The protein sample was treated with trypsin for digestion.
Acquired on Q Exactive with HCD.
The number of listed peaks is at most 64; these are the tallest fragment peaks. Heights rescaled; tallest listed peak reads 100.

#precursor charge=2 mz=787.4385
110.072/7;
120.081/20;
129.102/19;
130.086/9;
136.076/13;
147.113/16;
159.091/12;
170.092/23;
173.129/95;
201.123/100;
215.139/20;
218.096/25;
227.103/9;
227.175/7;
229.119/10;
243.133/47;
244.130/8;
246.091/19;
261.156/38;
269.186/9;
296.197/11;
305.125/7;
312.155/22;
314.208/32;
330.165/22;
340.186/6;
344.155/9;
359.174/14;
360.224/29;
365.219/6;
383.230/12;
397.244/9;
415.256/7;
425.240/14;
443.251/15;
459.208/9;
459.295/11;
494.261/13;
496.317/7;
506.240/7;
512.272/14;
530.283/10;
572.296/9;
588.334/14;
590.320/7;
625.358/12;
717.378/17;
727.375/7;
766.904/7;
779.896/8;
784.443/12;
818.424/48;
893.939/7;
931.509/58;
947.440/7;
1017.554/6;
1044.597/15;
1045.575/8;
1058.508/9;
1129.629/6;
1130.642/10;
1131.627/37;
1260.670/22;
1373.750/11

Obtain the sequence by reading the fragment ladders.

The uncharged mass of the precursor at m/z 787.4385 (2+) is 1572.862 Da.

y ladder, starting at 19.018 for water plus a proton, read from the C-terminus:
y1 147.113: +128.095 = K
y2 261.156: +114.043 = N
y3 360.224: +99.068 = V
y4 459.295: +99.071 = V
y5 588.334: +129.039 = E
y6 717.378: +129.044 = E
y7 818.424: +101.046 = T
y8 931.509: +113.085 = L/I
y9 1044.597: +113.088 = L/I
y10 1131.627: +87.030 = S
y11 1260.670: +129.043 = E
y12 1373.750: +113.080 = L/I
Beyond the last y ion, up to the whole peptide (MH+): 200.12 = maybe L/I + S, or T + V; order not shown

b ladder (N-terminus first), start = proton (1.007):
b2 201.123: +200.116 = maybe L/I + S, or T + V; order not shown
b3 314.208: +113.085 = L/I
b4 443.251: +129.043 = E
b5 530.283: +87.032 = S

What the steps support is [200.116]LESLLTEEVVNK; they leave the rest open. I and L are not distinguished.

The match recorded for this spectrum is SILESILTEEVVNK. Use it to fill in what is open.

The gap of 200.116 is SI, calculated 200.116.
The peptide's calculated mass is 1572.861 Da.

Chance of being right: 99%
Marked peaks:
m/z 129.102: y1-H2O
m/z 130.086: y1-NH3
m/z 147.113: y1
m/z 173.129: a2
m/z 201.123: b2
m/z 215.139: internal-LT
m/z 227.175: internal-IL
m/z 229.119: internal-EV
m/z 243.133: internal-LE
m/z 244.130: y2-NH3
m/z 261.156: y2
m/z 296.197: b3-H2O
m/z 312.155: internal-LES-H2O
m/z 314.208: b3
m/z 330.165: internal-LES
m/z 360.224: y3
m/z 415.256: a4
m/z 425.240: b4-H2O
m/z 443.251: b4
m/z 459.208: internal-TEEV
m/z 459.295: y4
m/z 512.272: b5-H2O
m/z 530.283: b5
m/z 588.334: y5
m/z 625.358: b6-H2O
m/z 717.378: y6
m/z 818.424: y7
m/z 931.509: y8
m/z 1044.597: y9
m/z 1131.627: y10
m/z 1260.670: y11
m/z 1373.750: y12